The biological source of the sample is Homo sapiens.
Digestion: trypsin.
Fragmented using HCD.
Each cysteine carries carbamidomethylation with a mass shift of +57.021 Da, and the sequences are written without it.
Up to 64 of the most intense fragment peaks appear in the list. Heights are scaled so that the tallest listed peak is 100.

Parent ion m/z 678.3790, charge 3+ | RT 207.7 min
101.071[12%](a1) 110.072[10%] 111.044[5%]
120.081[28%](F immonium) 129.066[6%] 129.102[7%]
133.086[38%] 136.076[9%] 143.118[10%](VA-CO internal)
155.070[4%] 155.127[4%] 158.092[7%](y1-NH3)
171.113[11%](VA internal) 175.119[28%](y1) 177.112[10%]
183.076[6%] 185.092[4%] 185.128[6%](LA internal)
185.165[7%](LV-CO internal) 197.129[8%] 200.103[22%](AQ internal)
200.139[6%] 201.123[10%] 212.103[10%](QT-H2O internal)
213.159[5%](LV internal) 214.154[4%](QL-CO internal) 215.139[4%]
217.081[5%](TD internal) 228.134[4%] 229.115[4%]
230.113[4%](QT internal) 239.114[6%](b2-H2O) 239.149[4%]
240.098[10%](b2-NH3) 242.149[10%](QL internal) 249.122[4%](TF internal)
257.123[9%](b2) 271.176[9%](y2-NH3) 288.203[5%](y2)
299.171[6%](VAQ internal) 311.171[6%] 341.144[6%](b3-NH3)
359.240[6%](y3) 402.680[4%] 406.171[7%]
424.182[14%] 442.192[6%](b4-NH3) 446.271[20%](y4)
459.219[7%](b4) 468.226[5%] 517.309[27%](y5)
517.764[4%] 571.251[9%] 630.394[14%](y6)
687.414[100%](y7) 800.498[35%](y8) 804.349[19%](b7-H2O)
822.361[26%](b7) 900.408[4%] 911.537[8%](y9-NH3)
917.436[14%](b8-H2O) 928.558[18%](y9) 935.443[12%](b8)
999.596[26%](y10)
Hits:
1. QQTTFTDLVAQLGLASALR (0.99)
PTMs: none
Calculated mass: 2032.0953 Da
Bond coverage: 14 of 18
Protein's organism: Homo sapiens
Neutral mass: 2032.115 Da